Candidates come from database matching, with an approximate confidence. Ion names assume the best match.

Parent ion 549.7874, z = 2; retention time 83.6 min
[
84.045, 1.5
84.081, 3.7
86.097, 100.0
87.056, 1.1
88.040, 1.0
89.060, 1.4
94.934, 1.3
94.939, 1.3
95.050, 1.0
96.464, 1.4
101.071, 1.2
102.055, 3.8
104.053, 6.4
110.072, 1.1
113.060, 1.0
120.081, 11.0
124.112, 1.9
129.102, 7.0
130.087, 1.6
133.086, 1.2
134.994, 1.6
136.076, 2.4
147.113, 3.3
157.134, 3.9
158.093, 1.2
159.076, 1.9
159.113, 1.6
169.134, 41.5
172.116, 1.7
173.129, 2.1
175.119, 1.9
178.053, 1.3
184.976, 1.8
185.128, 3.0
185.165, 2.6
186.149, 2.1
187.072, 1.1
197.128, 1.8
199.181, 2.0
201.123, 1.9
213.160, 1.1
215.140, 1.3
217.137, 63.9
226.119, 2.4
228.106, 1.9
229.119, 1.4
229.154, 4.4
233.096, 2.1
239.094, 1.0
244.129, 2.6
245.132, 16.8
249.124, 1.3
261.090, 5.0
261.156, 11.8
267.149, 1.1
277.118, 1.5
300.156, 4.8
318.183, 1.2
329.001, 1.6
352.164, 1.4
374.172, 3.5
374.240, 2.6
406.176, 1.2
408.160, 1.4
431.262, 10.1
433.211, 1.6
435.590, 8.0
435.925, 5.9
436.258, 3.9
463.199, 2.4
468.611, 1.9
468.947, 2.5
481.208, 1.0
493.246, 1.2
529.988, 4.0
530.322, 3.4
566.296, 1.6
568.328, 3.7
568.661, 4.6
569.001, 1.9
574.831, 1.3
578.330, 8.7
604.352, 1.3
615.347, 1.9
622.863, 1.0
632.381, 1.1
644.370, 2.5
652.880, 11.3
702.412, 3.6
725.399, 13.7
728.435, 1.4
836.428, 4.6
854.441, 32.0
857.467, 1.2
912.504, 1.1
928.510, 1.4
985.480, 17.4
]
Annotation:
y1	147.113
y2	261.156
y3	374.240
y4	431.262
y5	578.330
y6	725.399
y7	854.441
y8	985.480
y8^2+	493.246
b2	245.132
b3	374.172
y1-H2O	129.102
y1-NH3	130.087
y2-NH3	244.129
y7-H2O	836.428
a2	217.137
ME-CO internal	233.096
EF-CO internal	249.124
ME internal	261.090
EF internal	277.118
FGL internal	318.183
FFG internal	352.164
MEF internal	408.160
EFFG internal	481.208
immonium E-H2O	84.045
immonium K-NH3	84.081
immonium L/I	86.097
immonium N	87.056
immonium E	102.055
immonium M	104.053
immonium F	120.081
Rank 1: IMEFFGLNK, almost certain
Mods: none | Calculated monoisotopic mass: 1097.5580 Da | Bonds covered: 8 of 8 | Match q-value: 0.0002 | Source protein: Protein disulfide-isomerase (WBGene00277819, A0A454Y1F8) | Residues: 303-311 | Measured neutral mass: 1097.560 Da

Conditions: The study covers Caenorhabditis briggsae and Pristionchus pacificus. Sample details: material: whole animals (gravid adults); genotype: wild type; treatment: IgG control (rabbit IgG); time: adult; extract: immunoprecipitation. Proteins were digested with trypsin. Acquired on Q Exactive Plus with HCD.